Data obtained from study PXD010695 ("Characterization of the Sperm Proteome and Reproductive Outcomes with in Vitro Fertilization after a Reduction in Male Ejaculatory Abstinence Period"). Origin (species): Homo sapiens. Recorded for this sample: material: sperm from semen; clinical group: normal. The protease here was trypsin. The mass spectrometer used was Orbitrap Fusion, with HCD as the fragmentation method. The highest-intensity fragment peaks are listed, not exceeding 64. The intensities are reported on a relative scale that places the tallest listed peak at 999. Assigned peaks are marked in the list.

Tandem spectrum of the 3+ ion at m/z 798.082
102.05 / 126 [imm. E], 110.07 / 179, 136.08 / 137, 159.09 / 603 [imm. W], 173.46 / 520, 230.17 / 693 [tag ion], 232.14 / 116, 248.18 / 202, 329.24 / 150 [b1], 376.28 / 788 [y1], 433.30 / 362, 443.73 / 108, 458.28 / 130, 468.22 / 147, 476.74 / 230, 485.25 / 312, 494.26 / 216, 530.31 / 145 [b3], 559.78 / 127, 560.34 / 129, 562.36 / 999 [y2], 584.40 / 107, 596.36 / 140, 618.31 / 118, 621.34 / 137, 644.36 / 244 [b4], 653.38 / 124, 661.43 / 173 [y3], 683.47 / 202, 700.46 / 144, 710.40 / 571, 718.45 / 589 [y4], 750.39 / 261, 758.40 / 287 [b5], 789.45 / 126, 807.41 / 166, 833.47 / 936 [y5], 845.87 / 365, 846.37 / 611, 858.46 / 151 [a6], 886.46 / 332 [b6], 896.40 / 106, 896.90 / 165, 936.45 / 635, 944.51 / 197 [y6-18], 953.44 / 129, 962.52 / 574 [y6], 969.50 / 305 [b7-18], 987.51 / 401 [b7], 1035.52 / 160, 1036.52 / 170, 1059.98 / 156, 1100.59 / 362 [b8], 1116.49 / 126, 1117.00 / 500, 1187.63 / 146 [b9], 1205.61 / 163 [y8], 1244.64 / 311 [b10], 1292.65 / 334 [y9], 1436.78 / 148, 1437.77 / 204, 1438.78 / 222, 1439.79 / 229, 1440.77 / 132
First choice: (+229.16)-VSNNNQTISGWEN(+0.98)GVWK(+229.16) (confidence 99%)
Modifications: a TMT 6/10/11-plex tag on the N-terminus, deamidation on N13 and a TMT 6/10/11-plex tag on K17 | Chemical formula: C100[13C]8H164N26[15N]2O33 | Intensity explained: 50% | Protein's organism: Homo sapiens | Order taken from the database: S2-N3